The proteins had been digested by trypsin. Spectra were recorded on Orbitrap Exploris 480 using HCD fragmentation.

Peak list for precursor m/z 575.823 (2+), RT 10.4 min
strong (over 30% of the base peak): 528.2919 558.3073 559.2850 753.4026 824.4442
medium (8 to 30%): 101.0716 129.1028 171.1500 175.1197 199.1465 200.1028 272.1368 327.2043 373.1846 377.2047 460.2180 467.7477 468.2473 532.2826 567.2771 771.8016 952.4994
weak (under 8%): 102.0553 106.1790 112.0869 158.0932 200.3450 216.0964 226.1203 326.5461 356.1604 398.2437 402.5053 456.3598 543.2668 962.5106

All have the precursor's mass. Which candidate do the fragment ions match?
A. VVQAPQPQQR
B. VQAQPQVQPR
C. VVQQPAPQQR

Final answer: A, VVQAPQPQQR. The matched b and y ions number 9 for A, 1 for B and 6 for C.

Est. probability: 99%
Fragment assignments: imm Q (101.0716); imm R-NH3 (112.0869); y1-NH3 (158.0932); a2 (171.1500); y1 (175.1197); b2 (199.1465); int. QA (200.1028); int. PQ (226.1203); b3 (327.2043); y6 2+ (377.2047); b4 (398.2437); y8-NH3 2+ (468.2473); y4 (528.2919); y6 (753.4026); y7 (824.4442); y8 (952.4994)